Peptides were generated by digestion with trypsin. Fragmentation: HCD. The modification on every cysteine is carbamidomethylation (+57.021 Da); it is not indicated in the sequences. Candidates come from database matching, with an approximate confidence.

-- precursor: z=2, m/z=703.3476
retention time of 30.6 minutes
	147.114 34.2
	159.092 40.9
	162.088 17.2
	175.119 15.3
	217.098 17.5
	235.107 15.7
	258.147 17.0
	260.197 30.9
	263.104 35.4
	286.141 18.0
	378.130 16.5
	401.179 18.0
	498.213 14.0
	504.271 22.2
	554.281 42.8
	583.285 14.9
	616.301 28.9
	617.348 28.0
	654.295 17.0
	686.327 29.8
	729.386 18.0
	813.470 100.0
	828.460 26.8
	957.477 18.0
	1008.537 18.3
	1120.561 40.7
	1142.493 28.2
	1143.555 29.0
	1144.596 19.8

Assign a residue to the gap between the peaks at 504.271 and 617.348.
The residue matching the gap of 113.077 is leucine or isoleucine (L/I), residue mass 113.084.

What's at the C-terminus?
K, that is, lysine.

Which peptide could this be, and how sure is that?
FDDTNPVLEDIK
Estimated probability: 0.99

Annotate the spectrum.
mz,ion
147.114,y1
235.107,a2
260.197,y2
263.104,b2
378.130,b3
504.271,y4
554.281,internal PVLED
617.348,y5
813.470,y7